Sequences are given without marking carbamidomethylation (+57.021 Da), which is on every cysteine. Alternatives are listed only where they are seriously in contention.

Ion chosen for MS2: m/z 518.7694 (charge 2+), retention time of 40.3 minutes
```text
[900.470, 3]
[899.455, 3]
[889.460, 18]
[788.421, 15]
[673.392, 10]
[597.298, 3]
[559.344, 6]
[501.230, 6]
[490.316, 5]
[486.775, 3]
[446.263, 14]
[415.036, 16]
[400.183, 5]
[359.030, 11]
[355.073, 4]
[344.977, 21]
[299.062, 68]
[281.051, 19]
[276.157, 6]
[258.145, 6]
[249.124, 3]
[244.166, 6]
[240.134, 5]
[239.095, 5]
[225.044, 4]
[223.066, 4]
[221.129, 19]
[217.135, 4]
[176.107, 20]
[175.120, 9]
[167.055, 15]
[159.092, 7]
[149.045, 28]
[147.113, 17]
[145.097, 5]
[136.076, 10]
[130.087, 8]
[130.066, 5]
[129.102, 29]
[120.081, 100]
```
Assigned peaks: 147.11 [y1] | 276.16 [y2] | 446.26 [y4] | 559.34 [y5] | 673.39 [y6] | 788.42 [y7] | 889.46 [y8] | 249.12 [b2] | 129.10 [y1-H2O] | 130.09 [y1-NH3] | 258.15 [y2-H2O] | 221.13 [a2] | 400.18 [internal-DNIG] | 120.08 [imm F]
Interpretation: FTDNIGIEK, near certain
Formula: C46H73N11O16
Error: +0.6 ppm
Explained intensity: 47%
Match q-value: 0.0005
Observed mass: 1035.524 Da

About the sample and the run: The protein sample was treated with trypsin for digestion. Run on Q Exactive HF.